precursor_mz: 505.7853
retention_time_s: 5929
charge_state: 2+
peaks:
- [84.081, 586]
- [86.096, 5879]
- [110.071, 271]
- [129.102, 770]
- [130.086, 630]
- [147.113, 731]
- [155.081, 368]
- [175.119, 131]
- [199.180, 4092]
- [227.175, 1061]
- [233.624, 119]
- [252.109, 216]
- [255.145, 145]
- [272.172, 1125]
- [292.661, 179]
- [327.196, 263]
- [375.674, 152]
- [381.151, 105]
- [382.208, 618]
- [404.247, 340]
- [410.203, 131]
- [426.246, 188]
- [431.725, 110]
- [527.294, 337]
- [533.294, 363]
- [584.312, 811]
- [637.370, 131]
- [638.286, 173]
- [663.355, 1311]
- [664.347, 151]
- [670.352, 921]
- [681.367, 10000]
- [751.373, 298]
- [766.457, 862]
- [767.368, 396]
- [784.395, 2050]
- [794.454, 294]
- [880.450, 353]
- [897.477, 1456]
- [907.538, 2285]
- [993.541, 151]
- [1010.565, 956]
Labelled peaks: y1 = 147.113, y4 = 404.247, y5 = 533.294, y6 = 670.352, y7 = 784.395, y8 = 897.477, b2 = 227.175, b7 = 751.373, y1-H2O = 129.102, y1-NH3 = 130.086, y7-NH3 = 767.368, y8-NH3 = 880.450, a2 = 199.180, parent = 1010.565, internal-NH = 252.109, internal-NHE = 381.151, imm. K-NH3 = 84.081, imm. L/I = 86.096, imm. H = 110.071
Likeliest peptide: ILNHESGLK [99%]
Mods: none | Calculated monoisotopic mass: 1009.5556 Da | Explained intensity: 52% | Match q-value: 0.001 | Protein match: Acetate kinase (ackA, Q9ZKU5) | Position in protein: 268-276 | Taxon: Helicobacter pylori | Measured neutral mass: 1009.556 Da | Order taken from the database: S6-G7

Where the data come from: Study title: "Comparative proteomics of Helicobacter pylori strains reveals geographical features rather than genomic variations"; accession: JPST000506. Experimental condition: organism: Helicobacter pylori. Proteins were proteolysed with trypsin.